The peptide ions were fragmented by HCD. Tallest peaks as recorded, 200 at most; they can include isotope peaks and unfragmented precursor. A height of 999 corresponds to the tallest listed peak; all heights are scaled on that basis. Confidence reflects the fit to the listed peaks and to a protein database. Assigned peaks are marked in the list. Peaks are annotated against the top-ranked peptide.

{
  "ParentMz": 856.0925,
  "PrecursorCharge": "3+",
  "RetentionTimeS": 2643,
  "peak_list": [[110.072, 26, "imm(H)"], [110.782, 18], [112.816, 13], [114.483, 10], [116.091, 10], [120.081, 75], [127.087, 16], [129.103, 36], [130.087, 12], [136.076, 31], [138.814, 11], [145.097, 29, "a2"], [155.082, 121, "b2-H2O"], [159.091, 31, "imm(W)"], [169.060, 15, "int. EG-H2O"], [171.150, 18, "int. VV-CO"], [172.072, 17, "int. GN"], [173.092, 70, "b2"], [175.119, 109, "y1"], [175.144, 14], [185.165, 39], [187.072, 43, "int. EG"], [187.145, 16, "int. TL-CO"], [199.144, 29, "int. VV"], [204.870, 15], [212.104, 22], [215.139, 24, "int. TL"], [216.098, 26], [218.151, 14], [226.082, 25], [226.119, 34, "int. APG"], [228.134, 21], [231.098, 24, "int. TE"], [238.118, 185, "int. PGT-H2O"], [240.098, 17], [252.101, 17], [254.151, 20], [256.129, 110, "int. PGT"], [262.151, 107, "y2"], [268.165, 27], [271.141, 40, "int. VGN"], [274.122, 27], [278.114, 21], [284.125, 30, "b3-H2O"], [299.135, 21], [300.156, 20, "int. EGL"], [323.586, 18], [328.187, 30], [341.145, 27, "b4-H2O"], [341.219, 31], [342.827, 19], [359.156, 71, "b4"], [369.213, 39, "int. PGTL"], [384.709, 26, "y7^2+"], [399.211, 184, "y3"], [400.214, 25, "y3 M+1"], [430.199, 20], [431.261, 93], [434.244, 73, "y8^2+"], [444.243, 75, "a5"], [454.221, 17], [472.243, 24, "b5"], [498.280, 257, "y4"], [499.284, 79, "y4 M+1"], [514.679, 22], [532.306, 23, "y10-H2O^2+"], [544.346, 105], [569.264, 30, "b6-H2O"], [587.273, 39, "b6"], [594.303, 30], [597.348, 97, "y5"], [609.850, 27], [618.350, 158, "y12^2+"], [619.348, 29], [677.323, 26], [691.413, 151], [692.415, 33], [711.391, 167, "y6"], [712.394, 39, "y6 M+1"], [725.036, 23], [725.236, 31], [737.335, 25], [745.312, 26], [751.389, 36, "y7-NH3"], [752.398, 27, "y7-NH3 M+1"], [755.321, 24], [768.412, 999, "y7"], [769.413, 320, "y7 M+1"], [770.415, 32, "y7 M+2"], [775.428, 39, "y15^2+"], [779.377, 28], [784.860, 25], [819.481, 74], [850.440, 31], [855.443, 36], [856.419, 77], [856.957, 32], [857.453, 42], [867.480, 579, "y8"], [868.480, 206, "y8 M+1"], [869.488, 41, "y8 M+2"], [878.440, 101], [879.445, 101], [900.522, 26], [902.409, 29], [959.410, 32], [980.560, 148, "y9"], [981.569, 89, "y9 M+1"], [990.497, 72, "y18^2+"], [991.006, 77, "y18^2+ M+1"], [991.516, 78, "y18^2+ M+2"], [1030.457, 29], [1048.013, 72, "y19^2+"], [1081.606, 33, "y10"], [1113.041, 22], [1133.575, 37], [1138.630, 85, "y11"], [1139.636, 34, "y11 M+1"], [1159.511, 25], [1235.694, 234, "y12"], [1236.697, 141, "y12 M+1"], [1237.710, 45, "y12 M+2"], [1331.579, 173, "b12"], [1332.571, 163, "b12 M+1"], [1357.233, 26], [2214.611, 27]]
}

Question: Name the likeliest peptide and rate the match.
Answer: ATEGLDWEDKDAPGTLVGNVVHSR, very high, 99%

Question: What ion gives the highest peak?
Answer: Assignment for m/z 768.412: y7, i.e. the last 7 residues (GNVVHSR), charge 1+.

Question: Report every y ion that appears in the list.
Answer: y1, y2, y3, y4, y5, y6, y7, y8, y9, y10, y11, y12, y15, y18 and y19.

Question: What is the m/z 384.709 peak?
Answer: m/z 384.709 is assigned as y7^2+, that is, the last 7 residues (GNVVHSR), charge 2+.

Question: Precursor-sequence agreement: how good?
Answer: The theoretical value, m/z 856.0893, yields a relative error of +3.8 ppm.